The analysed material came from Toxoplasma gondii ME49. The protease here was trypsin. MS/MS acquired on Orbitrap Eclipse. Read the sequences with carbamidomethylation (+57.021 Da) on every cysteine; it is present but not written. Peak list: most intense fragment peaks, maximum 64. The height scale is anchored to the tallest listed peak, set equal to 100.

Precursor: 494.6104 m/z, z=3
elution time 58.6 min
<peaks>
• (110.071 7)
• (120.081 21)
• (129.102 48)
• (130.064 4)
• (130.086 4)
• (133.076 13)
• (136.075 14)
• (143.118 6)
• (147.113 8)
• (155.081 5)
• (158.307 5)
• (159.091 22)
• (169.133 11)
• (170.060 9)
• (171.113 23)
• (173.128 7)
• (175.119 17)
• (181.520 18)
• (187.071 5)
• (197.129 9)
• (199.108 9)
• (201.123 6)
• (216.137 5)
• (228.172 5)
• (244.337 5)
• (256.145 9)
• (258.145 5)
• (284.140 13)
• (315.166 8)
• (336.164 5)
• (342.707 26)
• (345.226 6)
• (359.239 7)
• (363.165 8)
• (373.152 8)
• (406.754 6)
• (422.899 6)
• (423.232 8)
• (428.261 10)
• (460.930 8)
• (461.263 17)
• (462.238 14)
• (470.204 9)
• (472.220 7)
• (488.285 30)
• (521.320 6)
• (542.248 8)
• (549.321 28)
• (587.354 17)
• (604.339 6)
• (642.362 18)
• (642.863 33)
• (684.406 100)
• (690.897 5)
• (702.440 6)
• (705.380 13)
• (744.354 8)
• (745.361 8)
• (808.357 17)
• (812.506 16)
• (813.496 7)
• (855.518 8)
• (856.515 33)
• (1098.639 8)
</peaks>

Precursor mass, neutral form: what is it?
Neutral mass = 3 × (m/z − 1.00728) = 1480.809 Da.

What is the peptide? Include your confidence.
TPWGEVKPVEAIR, secure, 99%

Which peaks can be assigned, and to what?
y1 175.119, y3 359.239, y4 488.285, y5 587.354, y6 684.406, y6++ 342.707, y7 812.506, y7++ 406.754, y10++ 549.321, y11++ 642.362, y12+++ 460.930, b2 199.108, a2 171.113, internal WGE 373.152, internal PWGE 470.204, internal WGEV 472.220, imm W 159.091